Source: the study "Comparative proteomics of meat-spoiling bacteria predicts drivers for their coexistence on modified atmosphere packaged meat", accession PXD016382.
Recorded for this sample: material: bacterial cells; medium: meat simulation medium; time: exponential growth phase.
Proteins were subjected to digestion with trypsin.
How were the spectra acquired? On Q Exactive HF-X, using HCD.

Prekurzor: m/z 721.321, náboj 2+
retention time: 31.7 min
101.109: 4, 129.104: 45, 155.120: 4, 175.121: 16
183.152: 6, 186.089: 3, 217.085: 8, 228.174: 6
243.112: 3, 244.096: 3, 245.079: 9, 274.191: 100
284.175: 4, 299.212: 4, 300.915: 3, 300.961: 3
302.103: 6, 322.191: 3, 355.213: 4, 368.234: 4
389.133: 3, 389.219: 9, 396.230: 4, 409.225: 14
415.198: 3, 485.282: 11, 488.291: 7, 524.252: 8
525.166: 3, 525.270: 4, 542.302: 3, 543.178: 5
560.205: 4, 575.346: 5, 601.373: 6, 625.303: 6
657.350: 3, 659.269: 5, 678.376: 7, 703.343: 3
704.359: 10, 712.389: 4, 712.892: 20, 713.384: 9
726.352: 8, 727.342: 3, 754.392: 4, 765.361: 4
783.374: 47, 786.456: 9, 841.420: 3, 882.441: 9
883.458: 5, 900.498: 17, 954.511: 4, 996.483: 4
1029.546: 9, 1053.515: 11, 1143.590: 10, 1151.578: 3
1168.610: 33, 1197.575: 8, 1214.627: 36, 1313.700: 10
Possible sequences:
- DEGSGNVGTTN[Deamidated]SFR: 0.99
Modifications: deamidation on N11
Elemental formula: C57H88N18O26
Monoisotopic mass: 1440.6117 Da
Bonds covered: 12 of 13
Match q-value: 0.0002
Measured neutral mass: 1440.627 Da
Ions assigned: 175.121 -> y_1, 217.085 -> a_2, 245.079 -> b_2, 302.103 -> b_3, 322.191 -> y_2, 389.133 -> b_4, 409.225 -> y_3, 524.252 -> y_4, 543.178 -> b_6-NH3, 560.205 -> b_6, 625.303 -> y_5, 659.269 -> b_7, 726.352 -> y_6, 765.361 -> y_7-H2O, 783.374 -> y_7, 882.441 -> y_8, 996.483 -> y_9, 1053.515 -> y_10, 1197.575 -> y_12